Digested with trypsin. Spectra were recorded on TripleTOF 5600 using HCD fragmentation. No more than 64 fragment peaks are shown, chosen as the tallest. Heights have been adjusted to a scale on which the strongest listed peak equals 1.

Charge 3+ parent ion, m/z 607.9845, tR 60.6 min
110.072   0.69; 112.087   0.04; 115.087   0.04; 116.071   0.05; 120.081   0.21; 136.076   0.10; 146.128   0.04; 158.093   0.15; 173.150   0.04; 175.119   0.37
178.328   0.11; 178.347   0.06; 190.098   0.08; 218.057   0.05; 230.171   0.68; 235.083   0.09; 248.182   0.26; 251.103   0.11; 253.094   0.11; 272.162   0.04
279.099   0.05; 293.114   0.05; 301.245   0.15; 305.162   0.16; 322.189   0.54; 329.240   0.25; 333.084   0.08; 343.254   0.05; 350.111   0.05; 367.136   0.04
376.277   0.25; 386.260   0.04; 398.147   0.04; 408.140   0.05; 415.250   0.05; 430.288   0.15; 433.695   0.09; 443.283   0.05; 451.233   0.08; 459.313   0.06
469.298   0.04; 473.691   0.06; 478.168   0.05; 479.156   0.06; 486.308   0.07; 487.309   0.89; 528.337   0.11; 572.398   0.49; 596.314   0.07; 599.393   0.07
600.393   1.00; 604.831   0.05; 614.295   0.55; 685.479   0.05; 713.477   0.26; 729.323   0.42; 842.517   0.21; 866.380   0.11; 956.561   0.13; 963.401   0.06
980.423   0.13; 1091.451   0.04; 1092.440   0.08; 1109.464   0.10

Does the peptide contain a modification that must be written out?
Yes, the peptide is modified: a TMT 6/10/11-plex tag on the N-terminus.

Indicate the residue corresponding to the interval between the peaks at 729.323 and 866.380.
It works out to 137.057, which fits histidine (H) (residue mass 137.059).

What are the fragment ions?
175.119 -> y1, 322.189 -> y2, 451.233 -> y3, 614.295 -> y4, 729.323 -> y5, 866.380 -> y6, 433.695 -> y6^2, 980.423 -> y7, 1109.464 -> y8, 329.240 -> b1, 430.288 -> b2, 487.309 -> b3, 600.393 -> b4, 713.477 -> b5, 842.517 -> b6, 956.561 -> b7, 604.831 -> b9^2, 158.093 -> y1-NH3, 305.162 -> y2-NH3, 963.401 -> y7-NH3, 1091.451 -> y8-H2O, 1092.440 -> y8-NH3, 469.298 -> b3-H2O, 596.314 -> b9-NH3^2, 301.245 -> a1, 459.313 -> a3, 572.398 -> a4, 685.479 -> a5, 251.103 -> int. DY-CO, 253.094 -> int. HD, 272.162 -> int. TGL, 279.099 -> int. DY, 293.114 -> int. YE, 367.136 -> int. NHD, 408.140 -> int. DYE, 110.072 -> immonium H, 112.087 -> immonium R-NH3, 120.081 -> immonium F, 136.076 -> immonium Y, 230.171 -> cleaved tag

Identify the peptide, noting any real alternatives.
(+229.16)-VTGLIENHDYEFR
Confidence: secure, 99%

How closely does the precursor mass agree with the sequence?
Taking 607.9826 as the calculated m/z, the error equals +3.1 ppm.

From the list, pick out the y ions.
y1, y2, y3, y4, y5, y6, y7 and y8.

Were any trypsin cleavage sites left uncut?
None present.

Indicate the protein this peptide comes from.
Titin (TTN, Q8WZ42), residues 23725 to 23737.